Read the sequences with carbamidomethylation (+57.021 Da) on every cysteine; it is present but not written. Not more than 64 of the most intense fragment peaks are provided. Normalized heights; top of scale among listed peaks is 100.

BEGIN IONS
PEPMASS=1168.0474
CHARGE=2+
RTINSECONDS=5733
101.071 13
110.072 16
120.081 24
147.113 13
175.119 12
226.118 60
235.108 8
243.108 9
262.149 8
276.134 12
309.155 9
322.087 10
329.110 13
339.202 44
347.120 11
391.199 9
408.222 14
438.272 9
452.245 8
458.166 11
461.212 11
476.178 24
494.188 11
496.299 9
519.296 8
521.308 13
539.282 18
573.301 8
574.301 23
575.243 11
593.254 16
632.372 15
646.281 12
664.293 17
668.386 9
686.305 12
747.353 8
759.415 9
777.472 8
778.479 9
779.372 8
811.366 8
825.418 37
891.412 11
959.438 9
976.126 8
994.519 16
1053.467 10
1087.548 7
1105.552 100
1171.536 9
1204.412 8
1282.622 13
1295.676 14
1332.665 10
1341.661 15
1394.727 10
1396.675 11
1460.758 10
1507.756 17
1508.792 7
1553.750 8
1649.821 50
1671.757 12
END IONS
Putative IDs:
  DSGSFVAFQNIPGSELM[Oxidation]SSFAK 99%
PTMs: oxidation on M17 | Molecular formula: C103H155N25O35S | Monoisotopic mass: 2334.0838 Da | Precursor error: -1.5 ppm | Cleavages seen: 11 of 21 | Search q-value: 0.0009 | Protein match: Lamina-associated polypeptide 2, isoform alpha (TMPO, P42166) | Position in protein: 441-462 | Species: Homo sapiens | Precursor neutral mass: 2334.080 Da | Order taken from the database: D1-S4, I11-L16, S19-A21
Matched peaks: 101.071 Q immonium, 120.081 F immonium, 147.113 y1+, 329.110 b4-H2O+, 347.120 b4+, 391.199 int GSFV, 452.245 y4+, 461.212 int AFQN, 476.178 b5-H2O+, 494.188 b5+, 539.282 y5+, 575.243 b6-H2O+, 593.254 b6+, 646.281 b7-H2O+, 664.293 b7+, 686.305 y6+, 811.366 b8+, 1053.467 b10+, 1105.552 y11-CH4SO+, 1282.622 y12+, 1396.675 y13+

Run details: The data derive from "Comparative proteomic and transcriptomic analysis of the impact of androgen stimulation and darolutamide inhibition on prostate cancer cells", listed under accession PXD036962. The sample is from Homo sapiens. Recorded for this sample: strain: VCaP; material: prostate cancer cell line. Enzymatic digestion was performed using trypsin. Mass spectrometer: Q Exactive Plus. Fragmentation method: HCD.